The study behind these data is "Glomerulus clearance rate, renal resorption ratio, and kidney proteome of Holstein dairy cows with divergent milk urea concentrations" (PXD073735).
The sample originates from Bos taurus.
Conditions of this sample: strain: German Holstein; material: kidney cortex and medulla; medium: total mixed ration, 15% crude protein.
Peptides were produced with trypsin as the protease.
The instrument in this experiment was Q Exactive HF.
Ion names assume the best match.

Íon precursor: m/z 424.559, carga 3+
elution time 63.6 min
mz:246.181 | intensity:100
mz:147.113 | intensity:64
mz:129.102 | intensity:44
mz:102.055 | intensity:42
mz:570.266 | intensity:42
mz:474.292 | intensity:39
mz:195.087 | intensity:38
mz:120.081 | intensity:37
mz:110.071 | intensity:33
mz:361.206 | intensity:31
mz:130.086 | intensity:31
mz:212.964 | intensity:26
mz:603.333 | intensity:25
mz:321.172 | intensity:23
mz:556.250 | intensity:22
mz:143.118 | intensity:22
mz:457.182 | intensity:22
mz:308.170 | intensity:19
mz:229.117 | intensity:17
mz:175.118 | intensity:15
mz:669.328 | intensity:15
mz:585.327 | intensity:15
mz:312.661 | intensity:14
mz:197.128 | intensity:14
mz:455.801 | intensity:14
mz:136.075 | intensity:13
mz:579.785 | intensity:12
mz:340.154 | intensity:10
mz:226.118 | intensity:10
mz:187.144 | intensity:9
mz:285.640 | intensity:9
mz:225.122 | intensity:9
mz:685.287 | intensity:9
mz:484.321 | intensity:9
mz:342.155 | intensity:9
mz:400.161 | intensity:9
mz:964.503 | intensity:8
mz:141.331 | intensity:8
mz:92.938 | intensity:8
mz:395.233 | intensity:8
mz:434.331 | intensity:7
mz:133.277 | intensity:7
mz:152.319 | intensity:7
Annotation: 102.06 [immonium E], 110.07 [immonium H], 120.08 [immonium F], 129.10 [y1-H2O+], 130.09 [y1-NH3+], 143.12 [a2+], 147.11 [y1+], 195.09 [internal GH], 229.12 [internal VE], 246.18 [y2+], 285.64 [b5++], 308.17 [b3+], 342.16 [internal GHF], 361.21 [y3+], 400.16 [internal HFD], 457.18 [internal GHFD], 474.29 [y4+], 570.27 [b5+], 579.79 [y10++], 585.33 [y5-H2O+], 603.33 [y5+], 669.33 [b6+], 964.50 [y8+]
Peptide call: IGHFDVEIDVK
Confidence: near certain, 99%
Modifications: none; Monoisotopic mass: 1270.6558 Da; Cleavages seen: 8 of 10; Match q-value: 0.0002; Protein's organism: Bos taurus; Neutral mass: 1270.655 Da; Residues whose order the peaks leave open: G2-H3, F4-D5